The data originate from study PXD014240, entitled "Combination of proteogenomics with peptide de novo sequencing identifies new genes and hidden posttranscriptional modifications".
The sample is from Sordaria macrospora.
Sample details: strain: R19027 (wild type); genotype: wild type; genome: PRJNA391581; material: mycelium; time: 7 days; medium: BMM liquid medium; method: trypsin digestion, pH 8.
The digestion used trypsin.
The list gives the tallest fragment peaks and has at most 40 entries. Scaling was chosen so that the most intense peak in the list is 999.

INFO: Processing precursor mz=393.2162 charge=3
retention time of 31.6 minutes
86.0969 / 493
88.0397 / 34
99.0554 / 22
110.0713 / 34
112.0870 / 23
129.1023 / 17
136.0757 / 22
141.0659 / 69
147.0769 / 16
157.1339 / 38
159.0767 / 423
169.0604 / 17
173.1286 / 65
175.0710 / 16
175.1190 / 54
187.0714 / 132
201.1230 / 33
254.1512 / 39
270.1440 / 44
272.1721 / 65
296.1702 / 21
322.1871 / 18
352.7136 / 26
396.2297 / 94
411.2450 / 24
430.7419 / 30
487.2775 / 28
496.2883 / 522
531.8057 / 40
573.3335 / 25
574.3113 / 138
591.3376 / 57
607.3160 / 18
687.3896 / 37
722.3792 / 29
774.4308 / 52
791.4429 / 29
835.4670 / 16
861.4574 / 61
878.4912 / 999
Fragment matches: [(878.4912, "y7"), (496.2883, "y8(2+)"), (86.0969, "imm(L/I)"), (159.0767, "a2"), (574.3113, "y4-NH3"), (187.0714, "b2"), (396.2297, "y6(2+)"), (173.1286, "internal-IS-CO"), (272.1721, "y2"), (861.4574, "y7-NH3"), (591.3376, "y4"), (175.1190, "y1"), (774.4308, "y6-NH3"), (531.8057, "y9(2+)"), (687.3896, "y5-NH3"), (88.0397, "a1"), (201.1230, "internal-IS"), (430.7419, "y7-H2O(2+)"), (487.2775, "y8-H2O(2+)"), (352.7136, "y5(2+)"), (411.2450, "y3-NH3"), (112.0870, "imm(R-NH3)"), (136.0757, "imm(Y)"), (296.1702, "y4(2+)"), (169.0604, "b2-H2O"), (175.0710, "internal-SS"), (147.0769, "internal-SS-CO")]
Matches:
* DAISSIYRPR 0.99
Elemental formula: C51H84N16O16
Monoisotopic mass: 1176.6251 Da
Mass error: +1.4 ppm
Source protein: Pre-mRNA-processing protein 45 (SMACR_02645, A0A8S9A020)
Organism: Sordaria macrospora
Peptide ends: one end was not made by the enzyme
Order taken from the database: Y7-R8